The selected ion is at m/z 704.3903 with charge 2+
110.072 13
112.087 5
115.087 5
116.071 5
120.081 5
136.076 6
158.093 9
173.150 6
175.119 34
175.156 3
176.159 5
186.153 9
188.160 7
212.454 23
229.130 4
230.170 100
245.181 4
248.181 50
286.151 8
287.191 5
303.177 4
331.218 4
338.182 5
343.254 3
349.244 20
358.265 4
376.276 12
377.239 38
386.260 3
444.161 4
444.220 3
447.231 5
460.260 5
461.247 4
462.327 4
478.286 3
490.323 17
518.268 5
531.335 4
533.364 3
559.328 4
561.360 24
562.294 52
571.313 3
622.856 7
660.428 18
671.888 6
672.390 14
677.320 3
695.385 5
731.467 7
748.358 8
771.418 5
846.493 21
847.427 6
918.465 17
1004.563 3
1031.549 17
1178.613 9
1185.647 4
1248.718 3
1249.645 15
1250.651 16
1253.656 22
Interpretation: [TMT6plex]-FIAVADTGTGAR
Estimated probability: 0.99
Mods: a TMT 6/10/11-plex tag on the N-terminus | Intensity explained: 59% | Bonds covered: 10 of 11 | Species: Synechococcus elongatus | Order not shown by the fragments: G10-A11
Matched peaks:
ion	m/z
y1	175.119
y3	303.177
y5	461.247
y6	562.294
y7	677.320
y8	748.358
y9	847.427
y10	918.465
y11	1031.549
b1	377.239
b2	490.323
b3	561.360
b4	660.428
b5	731.467
b6	846.493
b8	1004.563
y1-NH3	158.093
y2-NH3	229.130
y3-NH3	286.151
y5-NH3	444.220
a1	349.244
a2	462.327
a3	533.364
prec-H2O 2+	695.385
R-NH3 immonium	112.087
F immonium	120.081
intact tag	230.170

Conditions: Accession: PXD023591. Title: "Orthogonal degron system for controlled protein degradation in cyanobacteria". Organism of origin: Synechococcus elongatus PCC 7942 = FACHB-805. Recorded for this sample: strain: PCC 7942; method: TMT labelling, nanoLC-MS/MS Q Exactive HF-X, HCD DDA; mixed conditions: uninduced, 2 h induced, 4 h induced degron system (3 replicates each). The proteins were cleaved with trypsin.